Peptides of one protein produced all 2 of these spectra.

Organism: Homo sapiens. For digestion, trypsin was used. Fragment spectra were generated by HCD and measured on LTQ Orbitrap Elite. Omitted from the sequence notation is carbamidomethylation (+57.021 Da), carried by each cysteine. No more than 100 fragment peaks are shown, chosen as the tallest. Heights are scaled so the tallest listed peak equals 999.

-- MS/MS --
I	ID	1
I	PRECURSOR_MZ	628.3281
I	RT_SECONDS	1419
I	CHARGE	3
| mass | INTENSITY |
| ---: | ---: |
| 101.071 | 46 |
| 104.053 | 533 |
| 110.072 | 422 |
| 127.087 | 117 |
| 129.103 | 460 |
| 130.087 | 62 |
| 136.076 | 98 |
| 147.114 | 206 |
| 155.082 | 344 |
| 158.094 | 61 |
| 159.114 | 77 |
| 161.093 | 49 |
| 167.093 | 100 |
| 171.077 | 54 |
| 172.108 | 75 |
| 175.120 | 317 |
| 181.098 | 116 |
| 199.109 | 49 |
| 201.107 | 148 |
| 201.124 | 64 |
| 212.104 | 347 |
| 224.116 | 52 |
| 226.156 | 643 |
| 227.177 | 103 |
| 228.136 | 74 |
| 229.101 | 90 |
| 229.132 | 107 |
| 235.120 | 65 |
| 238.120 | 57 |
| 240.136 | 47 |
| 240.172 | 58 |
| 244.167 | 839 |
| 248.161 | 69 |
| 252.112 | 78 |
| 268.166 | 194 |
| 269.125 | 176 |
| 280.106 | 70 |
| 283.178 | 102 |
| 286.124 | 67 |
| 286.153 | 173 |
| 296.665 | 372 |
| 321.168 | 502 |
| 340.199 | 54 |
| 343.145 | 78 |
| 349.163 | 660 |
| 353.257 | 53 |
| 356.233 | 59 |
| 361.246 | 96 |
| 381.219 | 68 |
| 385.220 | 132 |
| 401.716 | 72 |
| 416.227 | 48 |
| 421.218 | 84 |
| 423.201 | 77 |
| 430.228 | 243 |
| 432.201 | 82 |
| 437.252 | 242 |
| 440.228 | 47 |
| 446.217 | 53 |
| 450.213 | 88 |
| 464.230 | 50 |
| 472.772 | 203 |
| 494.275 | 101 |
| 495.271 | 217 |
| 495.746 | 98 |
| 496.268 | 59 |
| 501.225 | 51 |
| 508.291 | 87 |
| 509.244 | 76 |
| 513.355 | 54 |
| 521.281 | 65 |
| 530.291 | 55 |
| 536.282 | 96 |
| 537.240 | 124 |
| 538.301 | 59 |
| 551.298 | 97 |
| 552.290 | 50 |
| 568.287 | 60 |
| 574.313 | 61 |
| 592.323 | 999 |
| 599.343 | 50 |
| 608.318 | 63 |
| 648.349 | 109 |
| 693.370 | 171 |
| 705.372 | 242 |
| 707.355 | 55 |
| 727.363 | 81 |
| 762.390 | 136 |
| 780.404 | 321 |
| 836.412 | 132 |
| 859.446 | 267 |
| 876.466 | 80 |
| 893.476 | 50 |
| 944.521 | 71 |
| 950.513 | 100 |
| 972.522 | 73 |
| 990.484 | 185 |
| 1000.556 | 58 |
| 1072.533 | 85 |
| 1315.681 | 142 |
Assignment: MPGGPKPGGGPGLSTPGGHPK
Probability correct: 0.99
Labelled peaks:
y6+: 592.323
y2+: 244.167
internal PGGH: 349.163
y2-H2O+: 226.156
imm M: 104.053
y1-H2O+: 129.103
imm H: 110.072
y6++: 296.665
internal PGG: 212.104
y8+: 780.404
internal PGGPK: 437.252
y5+: 495.271
y1+: 147.114
internal PGL: 268.166
b12+: 990.484
internal PGGG: 269.125
y7+: 693.370
a2+: 201.107
y15+: 1315.681
y8-H2O+: 762.390
b10+: 836.412
internal GPK: 283.178
internal PKPGGG: 494.275
y10+: 950.513
b12++: 495.746
b2+: 229.101
y4-NH3+: 421.218
y20++: 876.466
b4+: 343.145
internal GGH: 252.112
internal PGGGPG: 423.201
b3+: 286.124
y1-NH3+: 130.087
internal GGPK: 340.199
internal PGGHP: 446.217
b13++: 552.290

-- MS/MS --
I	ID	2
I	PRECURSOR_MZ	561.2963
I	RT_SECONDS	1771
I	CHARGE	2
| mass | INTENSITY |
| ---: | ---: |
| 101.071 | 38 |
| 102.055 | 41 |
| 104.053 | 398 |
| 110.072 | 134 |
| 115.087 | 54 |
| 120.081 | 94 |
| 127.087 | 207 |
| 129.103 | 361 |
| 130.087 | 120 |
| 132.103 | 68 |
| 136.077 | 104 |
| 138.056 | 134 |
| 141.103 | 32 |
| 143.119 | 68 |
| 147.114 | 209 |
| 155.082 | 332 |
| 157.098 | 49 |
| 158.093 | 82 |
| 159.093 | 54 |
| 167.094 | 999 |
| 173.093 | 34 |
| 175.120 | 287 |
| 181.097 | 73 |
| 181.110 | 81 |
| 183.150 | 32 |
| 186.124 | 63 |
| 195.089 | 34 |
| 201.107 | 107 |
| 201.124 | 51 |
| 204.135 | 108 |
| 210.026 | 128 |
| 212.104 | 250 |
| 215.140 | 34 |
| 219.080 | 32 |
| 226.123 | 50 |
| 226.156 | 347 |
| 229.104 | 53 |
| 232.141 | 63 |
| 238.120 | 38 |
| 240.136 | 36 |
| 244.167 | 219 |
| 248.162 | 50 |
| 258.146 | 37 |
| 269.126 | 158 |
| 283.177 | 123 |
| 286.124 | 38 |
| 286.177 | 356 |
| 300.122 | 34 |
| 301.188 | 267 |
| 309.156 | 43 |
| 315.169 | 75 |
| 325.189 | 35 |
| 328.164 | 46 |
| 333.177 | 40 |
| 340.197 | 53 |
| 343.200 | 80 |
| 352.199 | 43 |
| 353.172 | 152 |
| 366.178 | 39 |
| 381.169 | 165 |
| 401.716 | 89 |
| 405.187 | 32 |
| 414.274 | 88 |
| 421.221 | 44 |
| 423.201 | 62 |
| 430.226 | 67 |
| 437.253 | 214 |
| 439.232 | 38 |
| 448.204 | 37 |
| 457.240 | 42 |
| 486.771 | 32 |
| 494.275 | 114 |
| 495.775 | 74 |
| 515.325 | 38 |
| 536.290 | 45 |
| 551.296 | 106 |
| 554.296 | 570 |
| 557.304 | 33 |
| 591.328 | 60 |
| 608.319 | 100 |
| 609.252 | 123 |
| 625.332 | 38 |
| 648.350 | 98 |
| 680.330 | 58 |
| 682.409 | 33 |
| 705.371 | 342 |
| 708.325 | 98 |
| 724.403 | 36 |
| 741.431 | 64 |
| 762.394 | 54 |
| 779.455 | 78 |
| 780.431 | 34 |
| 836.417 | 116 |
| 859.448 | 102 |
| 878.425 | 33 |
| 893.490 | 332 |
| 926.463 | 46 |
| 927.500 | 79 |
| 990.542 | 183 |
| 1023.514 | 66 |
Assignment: MPGGPKPGGGPGL
Probability correct: 0.99
Labelled peaks:
y7+: 554.296
imm M: 104.053
y3+: 286.177
y11+: 893.490
internal PGG: 212.104
internal PGGPK: 437.253
y12+: 990.542
internal PGGG: 269.126
b8-NH3++: 353.172
internal GPK: 283.177
b10+: 836.417
internal PKPGGG: 494.275
a2+: 201.107
y4+: 343.200
y12++: 495.775
y1+: 132.103
internal PGGGPG: 423.201
b2+: 229.104
internal GGPK: 340.197
internal PGGP: 309.156
y6+: 457.240
b7++: 333.177
internal PGGGP: 366.178
b3+: 286.124
y4-H2O+: 325.189

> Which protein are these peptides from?
Splicing factor, proline- and glutamine-rich (SFPQ, P23246).

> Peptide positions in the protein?
MPGGPKPGGGPGL (212-224), MPGGPKPGGGPGLSTPGGHPK (212-232).

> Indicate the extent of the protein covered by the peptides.
The coverage comes to 21 of 707 residues, or 3%.